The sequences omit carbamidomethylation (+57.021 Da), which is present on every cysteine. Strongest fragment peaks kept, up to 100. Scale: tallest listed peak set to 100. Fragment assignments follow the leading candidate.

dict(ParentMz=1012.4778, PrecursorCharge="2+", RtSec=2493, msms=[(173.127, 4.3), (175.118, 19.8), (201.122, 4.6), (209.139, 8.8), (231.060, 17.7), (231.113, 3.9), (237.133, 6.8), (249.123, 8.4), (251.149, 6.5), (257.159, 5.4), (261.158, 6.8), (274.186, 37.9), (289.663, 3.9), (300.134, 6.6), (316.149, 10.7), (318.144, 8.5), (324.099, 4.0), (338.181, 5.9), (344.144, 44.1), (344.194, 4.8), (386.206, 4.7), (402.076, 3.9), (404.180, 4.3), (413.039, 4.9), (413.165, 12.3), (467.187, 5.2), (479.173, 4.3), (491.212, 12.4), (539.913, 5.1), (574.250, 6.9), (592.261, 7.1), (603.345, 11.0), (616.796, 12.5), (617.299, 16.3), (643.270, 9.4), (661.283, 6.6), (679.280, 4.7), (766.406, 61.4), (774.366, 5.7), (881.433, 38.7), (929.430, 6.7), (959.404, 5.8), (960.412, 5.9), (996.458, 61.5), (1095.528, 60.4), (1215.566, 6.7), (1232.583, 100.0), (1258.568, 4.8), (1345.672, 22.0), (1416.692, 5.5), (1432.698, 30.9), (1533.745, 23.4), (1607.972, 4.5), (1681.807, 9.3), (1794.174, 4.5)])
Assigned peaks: 1232.583 -> y10; 996.458 -> y8; 766.406 -> y6; 1095.528 -> y9; 344.144 -> b3; 881.433 -> y7; 274.186 -> y2; 1432.698 -> y12; 1533.745 -> y13; 1345.672 -> y11; 175.118 -> y1; 231.060 -> b2; 617.299 -> y10 2+ isotope; 616.796 -> y10 2+; 491.212 -> b4; 603.345 -> y5; 316.149 -> a3; 209.139 -> HV-CO internal; 249.123 -> FT internal; 592.261 -> b5; 574.250 -> b5-H2O; 261.158 -> IF internal; 237.133 -> HV internal; 929.430 -> b8; 1215.566 -> y10-NH3; 661.283 -> b6-H2O; 251.149 -> IH internal; 338.181 -> SIH internal; 774.366 -> b7-H2O; 257.159 -> y2-NH3; 467.187 -> HVDD internal; 386.206 -> y3-NH3; 201.122 -> SI internal; 173.127 -> SI-CO internal; 231.113 -> FT-H2O internal
Plausible peptides: {"DDIFTSIHVDDYSLEVR": "confident, 99%"}
Mods: none | Chemical formula: C89H134N22O32 | Error: -6.1 ppm | Intensity explained: 86% | From protein: DNA-directed RNA polymerase subunit beta (rpoB, A5FIJ3) | Residues: 790-806 | Species: Flavobacterium johnsoniae | Measured neutral mass: 2022.941 Da | Residues whose order the peaks leave open: S13-E15

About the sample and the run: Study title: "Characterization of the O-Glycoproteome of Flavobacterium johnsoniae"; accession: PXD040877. The specimen is from Flavobacterium johnsoniae UW101. The sample: strain: UW101; material: soluble fraction; extract: SDS-PAGE gel bands, trypsin digest. The peptides result from digestion with trypsin. Recorded on Orbitrap Fusion Lumos.